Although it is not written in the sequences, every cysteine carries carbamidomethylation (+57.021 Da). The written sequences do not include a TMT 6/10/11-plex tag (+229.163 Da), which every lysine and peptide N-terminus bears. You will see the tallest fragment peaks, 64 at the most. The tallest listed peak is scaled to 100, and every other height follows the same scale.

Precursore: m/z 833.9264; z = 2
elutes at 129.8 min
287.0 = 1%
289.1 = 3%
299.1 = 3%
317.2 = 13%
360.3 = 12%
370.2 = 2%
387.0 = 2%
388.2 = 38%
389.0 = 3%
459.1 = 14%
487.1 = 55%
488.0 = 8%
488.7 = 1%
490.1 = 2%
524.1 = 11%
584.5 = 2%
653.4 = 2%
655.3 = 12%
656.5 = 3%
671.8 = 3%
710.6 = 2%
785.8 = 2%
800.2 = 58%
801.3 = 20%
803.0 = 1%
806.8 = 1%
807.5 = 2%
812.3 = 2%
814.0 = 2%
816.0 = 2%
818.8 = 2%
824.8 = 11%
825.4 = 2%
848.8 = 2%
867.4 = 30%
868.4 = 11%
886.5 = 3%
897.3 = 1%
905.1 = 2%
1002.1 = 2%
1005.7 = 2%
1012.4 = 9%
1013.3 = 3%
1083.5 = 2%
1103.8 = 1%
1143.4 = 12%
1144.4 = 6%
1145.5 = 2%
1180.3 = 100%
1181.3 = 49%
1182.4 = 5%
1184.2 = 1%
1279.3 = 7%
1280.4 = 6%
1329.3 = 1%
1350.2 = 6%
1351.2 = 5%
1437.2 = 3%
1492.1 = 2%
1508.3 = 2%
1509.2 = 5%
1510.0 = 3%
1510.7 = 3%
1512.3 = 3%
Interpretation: SAVPAPDFEWYR
Confidence in the match: very strong
Modifications: only the fixed ones; Formula: C76[13C]4H112N17[15N]O21; Theoretical neutral mass: 1665.8354 Da; Precursor mass error: +1.7 ppm; Explained intensity: 84%; Bonds covered: 7 of 11; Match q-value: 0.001; Measured neutral mass: 1665.838 Da
Ions assigned:
y3	524.1
y5	800.2
y7	1012.4
y8	1083.5
y9	1180.3
y10	1279.3
b1	317.2
b2	388.2
b3	487.1
b5	655.3
b7	867.4
b9	1143.4
b2-H2O	370.2
a1	289.1
a2	360.3
a3	459.1
parent-H2O++	824.8
b3 13C	488.0
y5 13C	801.3
b7 13C	868.4
y7 13C	1013.3
b9 13C	1144.4
y9 13C	1181.3
y10 13C	1280.4

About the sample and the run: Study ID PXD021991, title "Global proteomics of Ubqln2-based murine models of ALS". The study covers Homo sapiens and Mus musculus. The proteins had been digested by trypsin. Fragmentation technique: CID. Expect fragment mass errors of up to 0.5 m/z.